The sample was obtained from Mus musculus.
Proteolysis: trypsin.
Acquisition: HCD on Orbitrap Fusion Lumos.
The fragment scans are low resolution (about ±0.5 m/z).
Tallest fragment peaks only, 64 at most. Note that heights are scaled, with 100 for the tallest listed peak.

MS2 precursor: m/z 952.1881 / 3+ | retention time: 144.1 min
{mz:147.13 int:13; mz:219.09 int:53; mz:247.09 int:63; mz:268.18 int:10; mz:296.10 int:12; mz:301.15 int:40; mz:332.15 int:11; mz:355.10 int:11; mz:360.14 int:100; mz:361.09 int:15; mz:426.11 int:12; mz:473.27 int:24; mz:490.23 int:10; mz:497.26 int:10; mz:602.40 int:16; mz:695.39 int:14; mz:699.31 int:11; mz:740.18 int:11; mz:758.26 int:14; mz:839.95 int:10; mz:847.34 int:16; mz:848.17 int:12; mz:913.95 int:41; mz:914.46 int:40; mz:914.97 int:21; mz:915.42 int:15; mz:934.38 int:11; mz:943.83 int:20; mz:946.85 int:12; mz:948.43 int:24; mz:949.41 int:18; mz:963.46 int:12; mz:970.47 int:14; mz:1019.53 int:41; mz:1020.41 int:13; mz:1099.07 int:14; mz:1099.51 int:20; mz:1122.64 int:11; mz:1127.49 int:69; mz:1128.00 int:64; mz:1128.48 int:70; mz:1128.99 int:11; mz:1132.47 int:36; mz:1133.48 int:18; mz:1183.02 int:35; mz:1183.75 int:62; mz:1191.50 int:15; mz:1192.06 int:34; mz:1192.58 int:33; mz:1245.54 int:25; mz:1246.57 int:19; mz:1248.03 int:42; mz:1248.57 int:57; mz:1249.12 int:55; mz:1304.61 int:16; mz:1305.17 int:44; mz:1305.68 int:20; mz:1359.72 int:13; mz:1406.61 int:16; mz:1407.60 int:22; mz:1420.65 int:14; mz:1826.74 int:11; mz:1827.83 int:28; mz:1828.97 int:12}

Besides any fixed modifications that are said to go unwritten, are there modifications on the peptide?
Yes; oxidation on M1.

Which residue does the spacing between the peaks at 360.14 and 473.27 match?
That is a gap of 113.13, so it matches leucine or isoleucine (L/I) (residue mass 113.08).

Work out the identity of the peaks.
147.13 is y1; 301.15 is y3; 602.40 is y6; 847.34 is y9; 948.43 is y10; 1019.53 is y11; 1132.47 is y12; 1245.54 is y13; 913.95 is y18(2+); 970.47 is y19(2+); 1099.51 is y22(2+); 1128.00 is y23(2+); 1192.06 is y24(2+); 1248.57 is y25(2+); 1305.17 is y26(2+); 247.09 is b2; 360.14 is b3; 473.27 is b4; 1359.72 is b13; 219.09 is a2; 332.15 is a3; 361.09 is b3 isotope; 949.41 is y10 isotope; 1020.41 is y11 isotope; 1133.48 is y12 isotope; 1246.57 is y13 isotope

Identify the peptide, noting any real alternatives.
M(ox)VLLQGGEALPFSHLILATGSTGPFPGK (confidence 0.90)